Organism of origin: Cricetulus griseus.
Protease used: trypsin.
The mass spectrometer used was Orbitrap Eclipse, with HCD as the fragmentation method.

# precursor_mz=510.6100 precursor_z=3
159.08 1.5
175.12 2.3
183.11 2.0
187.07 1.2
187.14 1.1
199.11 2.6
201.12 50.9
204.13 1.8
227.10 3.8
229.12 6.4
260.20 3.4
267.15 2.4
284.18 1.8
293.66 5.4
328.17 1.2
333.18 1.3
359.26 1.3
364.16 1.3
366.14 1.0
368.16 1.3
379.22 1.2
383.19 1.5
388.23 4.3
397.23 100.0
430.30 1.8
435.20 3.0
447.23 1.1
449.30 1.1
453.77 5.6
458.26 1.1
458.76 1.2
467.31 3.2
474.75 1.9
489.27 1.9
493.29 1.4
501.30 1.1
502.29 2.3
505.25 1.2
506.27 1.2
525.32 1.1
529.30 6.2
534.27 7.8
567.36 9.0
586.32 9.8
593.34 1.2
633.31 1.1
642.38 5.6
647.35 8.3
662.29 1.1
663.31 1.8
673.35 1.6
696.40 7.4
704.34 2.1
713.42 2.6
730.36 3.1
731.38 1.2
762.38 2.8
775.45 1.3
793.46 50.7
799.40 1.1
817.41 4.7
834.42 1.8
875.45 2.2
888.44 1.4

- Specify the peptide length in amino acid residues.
  Number of residues: 16.

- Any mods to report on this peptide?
  No.

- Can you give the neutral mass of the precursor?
  1528.808 Da. Working: subtract the proton mass 1.00728 from the m/z, then multiply by 3.

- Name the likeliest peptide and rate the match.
  KTDIALASGSPGVEGK (0.99)

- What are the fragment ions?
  {"y6": 586.32, "b5": 529.30, "b6": 642.38, "y6^2": 293.66, "y9": 817.41, "y8": 730.36, "b7": 713.42, "y5": 489.27, "y2": 204.13, "y7": 673.35, "y10": 888.44, "y3": 333.18, "y7-18^2": 328.17, "y9-18": 799.40, "a5": 501.30, "b4": 458.26}
Probably mixed in: DLPEHAVLK, 2+, precursor 511.29. Ions: b2 229.12, y2 260.20, y3 359.26, y4 430.30, y5 567.36, b6 663.31, y6 696.40, b7 762.38, y7 793.46, b8 875.45